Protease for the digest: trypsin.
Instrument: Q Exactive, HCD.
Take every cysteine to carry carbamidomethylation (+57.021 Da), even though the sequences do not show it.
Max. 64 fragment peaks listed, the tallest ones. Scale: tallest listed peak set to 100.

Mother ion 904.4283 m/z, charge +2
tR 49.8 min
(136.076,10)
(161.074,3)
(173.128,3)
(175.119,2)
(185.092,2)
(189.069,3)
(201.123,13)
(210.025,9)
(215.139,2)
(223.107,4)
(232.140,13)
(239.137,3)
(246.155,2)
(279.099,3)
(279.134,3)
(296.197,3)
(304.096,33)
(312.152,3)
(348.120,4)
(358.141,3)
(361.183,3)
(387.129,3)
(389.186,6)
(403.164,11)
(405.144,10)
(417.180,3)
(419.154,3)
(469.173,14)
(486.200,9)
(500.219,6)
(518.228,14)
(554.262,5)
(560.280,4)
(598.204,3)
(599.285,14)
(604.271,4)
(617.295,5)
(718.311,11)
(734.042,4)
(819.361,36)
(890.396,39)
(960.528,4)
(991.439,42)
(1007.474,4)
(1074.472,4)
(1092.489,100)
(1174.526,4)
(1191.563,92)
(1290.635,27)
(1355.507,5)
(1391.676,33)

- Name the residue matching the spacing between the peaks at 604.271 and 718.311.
  Here the gap is 114.040, a match for asparagine (N) with its residue mass of 114.043.

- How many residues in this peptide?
  17 amino acid residues.

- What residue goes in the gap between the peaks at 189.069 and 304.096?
  Gap 115.027: aspartate (D), residue mass 115.027.

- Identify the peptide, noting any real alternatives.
  GMDITVVTTATNNEEGR
Confidence: high
Competing matches: none

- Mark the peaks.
  161.074 → a2
173.128 → int(TV-CO)
175.119 → y1
189.069 → b2
201.123 → int(TV)
215.139 → int(IT)
232.140 → y2
304.096 → b3
361.183 → y3
389.186 → a4
417.180 → b4
500.219 → b5-H2O
518.228 → b5
599.285 → b6-H2O
604.271 → y5
617.295 → b6
718.311 → y6
819.361 → y7
890.396 → y8
991.439 → y9
1074.472 → y10-H2O
1092.489 → y10
1174.526 → y11-NH3
1191.563 → y11
1290.635 → y12
1391.676 → y13

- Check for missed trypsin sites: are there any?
  Missed cleavages: none.